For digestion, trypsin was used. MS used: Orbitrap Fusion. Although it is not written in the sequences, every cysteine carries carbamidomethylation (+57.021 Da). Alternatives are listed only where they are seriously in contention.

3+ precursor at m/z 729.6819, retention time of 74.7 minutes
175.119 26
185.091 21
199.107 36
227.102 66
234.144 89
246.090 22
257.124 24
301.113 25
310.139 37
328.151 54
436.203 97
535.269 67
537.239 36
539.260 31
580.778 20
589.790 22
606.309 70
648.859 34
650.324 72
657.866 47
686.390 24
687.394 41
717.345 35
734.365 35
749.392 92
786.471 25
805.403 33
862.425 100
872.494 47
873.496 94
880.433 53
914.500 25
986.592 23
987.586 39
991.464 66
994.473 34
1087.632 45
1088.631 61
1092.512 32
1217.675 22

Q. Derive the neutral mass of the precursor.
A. 2186.024 Da, which is the difference m/z − 1.00728 multiplied by 3.

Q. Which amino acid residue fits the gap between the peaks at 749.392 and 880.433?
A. Between the peaks lies a gap of 131.041, matching methionine (M), for which the residue mass is 131.040.

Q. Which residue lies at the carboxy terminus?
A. It is lysine (K).

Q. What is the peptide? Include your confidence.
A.
1. DGQVHLVMNTTEGAQAVSDSK: 0.99

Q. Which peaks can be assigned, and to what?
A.
ion	m/z
y2	234.144
internal MN	246.090
internal GAQ	257.124
b3	301.113
y4	436.203
y5	535.269
b5	537.239
b10-H2O(2+)	539.260
y6	606.309
b6	650.324
y7-NH3	717.345
y7	734.365
b7	749.392
y8	805.403
y9	862.425
b8	880.433
y10	991.464
b9	994.473
y11	1092.512

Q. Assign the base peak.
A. Ion y9 is the peak at m/z 862.425: the last 9 residues (GAQAVSDSK), charge 1+.

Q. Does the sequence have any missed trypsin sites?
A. No missed sites.

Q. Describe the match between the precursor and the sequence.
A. The calculated m/z equals 729.6831; accordingly, the error equals -1.6 ppm.

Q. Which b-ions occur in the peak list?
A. b3, b5, b6, b7, b8 and b9.